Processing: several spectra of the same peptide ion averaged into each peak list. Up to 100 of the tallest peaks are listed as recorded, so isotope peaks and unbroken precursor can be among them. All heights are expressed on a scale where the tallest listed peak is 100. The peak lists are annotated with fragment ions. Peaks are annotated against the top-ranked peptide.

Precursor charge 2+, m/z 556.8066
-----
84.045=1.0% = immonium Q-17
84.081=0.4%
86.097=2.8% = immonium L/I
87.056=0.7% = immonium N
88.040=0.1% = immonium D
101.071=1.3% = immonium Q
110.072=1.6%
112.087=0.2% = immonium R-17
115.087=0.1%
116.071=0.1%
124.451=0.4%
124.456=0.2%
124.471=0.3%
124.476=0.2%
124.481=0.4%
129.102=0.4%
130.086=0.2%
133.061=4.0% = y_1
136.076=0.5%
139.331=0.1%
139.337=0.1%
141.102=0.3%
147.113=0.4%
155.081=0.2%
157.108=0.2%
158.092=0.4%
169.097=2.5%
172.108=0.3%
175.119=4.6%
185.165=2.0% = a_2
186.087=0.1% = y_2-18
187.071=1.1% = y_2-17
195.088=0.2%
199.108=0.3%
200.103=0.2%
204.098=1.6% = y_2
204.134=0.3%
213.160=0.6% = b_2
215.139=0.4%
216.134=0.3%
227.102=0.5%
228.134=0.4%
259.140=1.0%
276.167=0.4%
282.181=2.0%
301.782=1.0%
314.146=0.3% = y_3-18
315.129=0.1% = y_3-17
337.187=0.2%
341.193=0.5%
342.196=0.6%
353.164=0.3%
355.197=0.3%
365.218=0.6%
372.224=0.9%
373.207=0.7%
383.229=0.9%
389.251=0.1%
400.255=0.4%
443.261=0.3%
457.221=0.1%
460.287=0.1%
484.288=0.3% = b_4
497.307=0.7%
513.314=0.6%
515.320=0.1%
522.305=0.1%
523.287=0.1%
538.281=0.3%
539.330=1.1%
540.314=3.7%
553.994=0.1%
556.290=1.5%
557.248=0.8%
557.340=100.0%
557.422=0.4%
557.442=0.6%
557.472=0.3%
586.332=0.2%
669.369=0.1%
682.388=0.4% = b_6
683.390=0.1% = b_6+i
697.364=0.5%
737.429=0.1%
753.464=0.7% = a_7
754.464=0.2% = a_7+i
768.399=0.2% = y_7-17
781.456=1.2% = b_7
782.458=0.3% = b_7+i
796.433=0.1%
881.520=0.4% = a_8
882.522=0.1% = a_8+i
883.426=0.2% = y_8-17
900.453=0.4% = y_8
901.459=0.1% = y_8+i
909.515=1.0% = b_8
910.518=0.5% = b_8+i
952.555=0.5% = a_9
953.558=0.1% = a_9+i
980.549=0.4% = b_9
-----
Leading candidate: LVDRPTVQAN
Confidence: 0.99
Modified residues: none; Theoretical neutral mass: 1111.5986 Da; Bond coverage: 6 of 9; Source protein: G/U mismatch-specific DNA glycosylase (mug, P0A9H1); Order not shown by the fragments: L1-V2, D3-R4, P5-T6

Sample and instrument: The analysed material came from Escherichia coli. Precursor fragmentation: HCD.